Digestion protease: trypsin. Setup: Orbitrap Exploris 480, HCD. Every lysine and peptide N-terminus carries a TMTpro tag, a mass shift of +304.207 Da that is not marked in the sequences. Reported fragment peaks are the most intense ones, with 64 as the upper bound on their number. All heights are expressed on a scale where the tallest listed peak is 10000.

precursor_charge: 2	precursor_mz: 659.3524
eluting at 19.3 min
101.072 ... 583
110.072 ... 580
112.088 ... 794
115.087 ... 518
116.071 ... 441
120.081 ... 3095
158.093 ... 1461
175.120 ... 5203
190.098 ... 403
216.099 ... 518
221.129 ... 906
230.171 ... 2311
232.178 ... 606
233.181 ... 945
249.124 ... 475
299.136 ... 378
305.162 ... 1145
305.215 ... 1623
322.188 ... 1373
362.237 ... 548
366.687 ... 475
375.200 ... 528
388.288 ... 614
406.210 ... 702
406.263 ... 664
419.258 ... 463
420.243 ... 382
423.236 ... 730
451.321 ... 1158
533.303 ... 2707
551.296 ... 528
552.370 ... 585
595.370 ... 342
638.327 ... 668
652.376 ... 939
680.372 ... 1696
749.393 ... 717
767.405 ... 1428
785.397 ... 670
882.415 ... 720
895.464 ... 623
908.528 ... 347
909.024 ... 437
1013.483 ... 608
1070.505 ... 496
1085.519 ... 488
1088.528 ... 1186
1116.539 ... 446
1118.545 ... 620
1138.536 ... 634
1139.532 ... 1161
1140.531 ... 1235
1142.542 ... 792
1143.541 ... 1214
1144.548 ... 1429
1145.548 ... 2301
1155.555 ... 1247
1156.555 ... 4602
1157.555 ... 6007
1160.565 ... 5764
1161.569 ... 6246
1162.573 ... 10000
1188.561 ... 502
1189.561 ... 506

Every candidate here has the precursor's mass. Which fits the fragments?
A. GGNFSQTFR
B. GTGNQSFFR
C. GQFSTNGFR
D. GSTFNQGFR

A, which is GGNFSQTFR. Counting the matched b and y ions gives 12 for A, 3 for B, 3 for C and 3 for D.

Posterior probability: 99%
Explained peaks:
175.120,y1
120.081,imm. F
533.303,b3
680.372,b4
305.215,whole tag
158.093,y1-NH3
767.405,b5
322.188,y2
305.162,y2-NH3
652.376,a4
112.088,imm. R-NH3
423.236,y3
882.415,y7-NH3
749.393,b5-H2O
406.210,y3-NH3
785.397,y6
638.327,y5
895.464,b6
101.072,imm. Q
362.237,b1
551.296,y4
419.258,b2